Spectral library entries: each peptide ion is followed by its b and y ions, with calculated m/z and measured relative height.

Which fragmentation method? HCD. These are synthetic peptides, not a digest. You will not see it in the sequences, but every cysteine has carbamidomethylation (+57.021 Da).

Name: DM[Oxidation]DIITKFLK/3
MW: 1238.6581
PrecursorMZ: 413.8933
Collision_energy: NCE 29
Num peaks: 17
147.113 62 y(1)
204.136 10 y(3)++
260.197 27 y(2)
263.070 28 b(2)
268.184 10 y(4)++
318.708 26 y(5)++
375.250 46 y(6)++
378.097 45 b(3)
407.265 80 y(3)
431.792 46 y(7)++
489.305 32 y(8)++
491.181 21 b(4)
535.360 36 y(4)
562.823 3 y(9)++
636.408 100 y(5)
749.492 65 y(6)
862.576 3 y(7)

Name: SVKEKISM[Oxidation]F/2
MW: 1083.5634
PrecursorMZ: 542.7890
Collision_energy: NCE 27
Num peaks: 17
166.086 11 y(1)
187.108 25 b(2)
313.122 10 y(2)
315.203 4 b(3)
400.154 11 y(3)
444.245 4 b(4)
449.739 100 y(7)++
460.250 15 b(8)++
499.273 7 y(8)++
513.238 4 y(4)
572.340 8 b(5)
641.333 10 y(5)
685.424 10 b(6)
770.375 39 y(6)
772.456 8 b(7)
898.470 64 y(7)
919.492 4 b(8)

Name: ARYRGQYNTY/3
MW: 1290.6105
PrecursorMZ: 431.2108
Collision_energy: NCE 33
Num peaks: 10
182.081 37 y(1)
228.146 2 b(2)
274.159 2 b(4)++
283.129 6 y(2)
302.669 4 b(5)++
366.699 32 b(6)++
448.230 26 b(7)++
505.252 100 b(8)++
555.776 14 b(9)++
604.331 3 b(5)

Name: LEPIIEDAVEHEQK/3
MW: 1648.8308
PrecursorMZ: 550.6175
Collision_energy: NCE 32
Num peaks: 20
147.113 20 y(1)
243.134 73 b(2)
271.140 3 y(4)++
275.171 13 y(2)
340.187 3 b(3)
404.214 8 y(3)
420.714 9 y(7)++
453.271 14 b(4)
478.228 11 y(8)++
541.273 24 y(4)
542.749 19 y(9)++
599.291 96 y(10)++
655.833 30 y(11)++
670.315 40 y(5)
704.359 100 y(12)++
769.384 20 y(6)
840.421 21 y(7)
955.448 44 y(8)
1084.491 40 y(9)
1197.575 54 y(10)

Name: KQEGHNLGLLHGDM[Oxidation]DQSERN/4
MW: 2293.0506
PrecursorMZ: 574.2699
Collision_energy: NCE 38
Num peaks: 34
133.061 33 y(1)
257.161 9 b(2)
289.162 37 y(2)
290.646 47 b(5)++
317.151 3 y(5)++
347.667 75 b(6)++
386.203 5 b(3)
404.209 12 b(7)++
418.204 28 y(3)
432.720 24 b(8)++
443.225 13 b(4)
467.241 12 b(13)+++
489.262 20 b(9)++
505.237 100 y(4)
554.595 5 b(15)+++
580.284 55 b(5)
602.736 42 y(10)++
617.952 5 y(16)+++
633.295 74 y(5)
659.278 13 y(11)++
669.306 4 b(18)+++
694.327 14 b(6)
700.357 5 b(13)++
744.331 21 y(13)++
748.322 36 y(6)
800.873 9 y(14)++
857.894 4 y(15)++
864.432 5 b(8)
895.357 11 y(7)
977.516 8 b(9)
1010.384 8 y(8)
1067.406 30 y(9)
1090.600 7 b(10)
1204.465 8 y(10)

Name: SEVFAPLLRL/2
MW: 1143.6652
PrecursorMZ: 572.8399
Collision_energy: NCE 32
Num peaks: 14
132.102 2 y(1)
217.082 87 b(2)
288.203 3 y(2)
306.216 9 y(5)++
316.150 31 b(3)
341.734 2 y(6)++
401.287 3 y(3)
463.219 4 b(4)
514.371 2 y(4)
534.256 2 b(5)
611.424 93 y(5)
682.461 62 y(6)
829.529 100 y(7)
928.598 36 y(8)

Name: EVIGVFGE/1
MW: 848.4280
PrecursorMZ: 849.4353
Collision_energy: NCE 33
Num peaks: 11
148.060 11 y(1)
205.082 13 y(2)
229.118 50 b(2)
342.202 13 b(3)
352.150 55 y(3)
399.224 100 b(4)
451.219 5 y(4)
498.292 23 b(5)
508.240 3 y(5)
621.324 10 y(6)
645.361 1 b(6)

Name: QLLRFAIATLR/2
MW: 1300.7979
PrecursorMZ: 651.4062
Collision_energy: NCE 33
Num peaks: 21
175.119 100 y(1)
242.150 17 b(2)
288.203 9 y(2)
355.234 6 b(3)
365.224 3 b(6)++
421.766 3 b(7)++
460.288 17 y(4)
474.293 3 y(8)++
507.808 4 b(9)++
511.335 10 b(4)
530.835 6 y(9)++
573.372 14 y(5)
587.377 4 y(10)++
644.409 26 y(6)
658.404 3 b(5)
729.441 6 b(6)
791.477 36 y(7)
842.525 10 b(7)
913.562 20 b(8)
1014.609 20 b(9)
1127.693 26 b(10)